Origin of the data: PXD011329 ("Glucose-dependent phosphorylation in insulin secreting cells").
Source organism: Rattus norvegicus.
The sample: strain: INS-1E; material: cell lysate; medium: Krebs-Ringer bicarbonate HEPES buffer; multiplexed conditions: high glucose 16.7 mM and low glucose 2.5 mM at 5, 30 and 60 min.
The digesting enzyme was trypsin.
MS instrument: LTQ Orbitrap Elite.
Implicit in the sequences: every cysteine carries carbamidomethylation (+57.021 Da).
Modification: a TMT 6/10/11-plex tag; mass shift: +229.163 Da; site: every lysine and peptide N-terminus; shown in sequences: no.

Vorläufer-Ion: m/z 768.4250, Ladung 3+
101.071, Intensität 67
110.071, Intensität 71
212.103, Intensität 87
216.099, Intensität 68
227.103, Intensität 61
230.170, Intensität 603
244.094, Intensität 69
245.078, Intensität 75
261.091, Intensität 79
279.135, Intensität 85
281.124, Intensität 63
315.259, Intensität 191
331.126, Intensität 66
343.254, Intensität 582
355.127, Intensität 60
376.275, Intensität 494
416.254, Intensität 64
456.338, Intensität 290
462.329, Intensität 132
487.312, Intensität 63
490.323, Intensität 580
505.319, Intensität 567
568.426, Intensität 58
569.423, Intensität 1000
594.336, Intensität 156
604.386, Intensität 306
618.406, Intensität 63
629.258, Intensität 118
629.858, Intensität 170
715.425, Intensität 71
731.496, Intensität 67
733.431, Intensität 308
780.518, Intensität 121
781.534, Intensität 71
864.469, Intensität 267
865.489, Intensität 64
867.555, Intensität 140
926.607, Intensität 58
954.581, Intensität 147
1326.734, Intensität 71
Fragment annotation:
376.275  y1 +K
505.319  y2 +E
604.386  y3 +V
733.431  y4 +E
864.469  y5 +M
343.254  b1 +I
456.338  b2 +L
569.423  b3 +L
780.518  b5 +PN
867.555  b6 +S
954.581  b7 +S
487.312  y2-H2O
715.425  y4-H2O
315.259  a1
212.103  internal PN
216.099  internal SQ
244.094  internal QD
245.078  internal DE
261.091  internal ME
331.126  internal SQD
101.071  imm(Q)
230.170  cleaved tag
Top candidate: ILLPNSSQDELMEVEK
P(correct): 99%
Close rivals: n/a
Modifications: only the fixed ones; Calculated mass: 2302.2496 Da; Matched intensity: 74%; From protein: Serine/arginine repetitive matrix 2 (Srrm2, A0A8I6A2Y2); Protein positions: 1190-1205; Species: Rattus norvegicus; Measured neutral mass: 2302.253 Da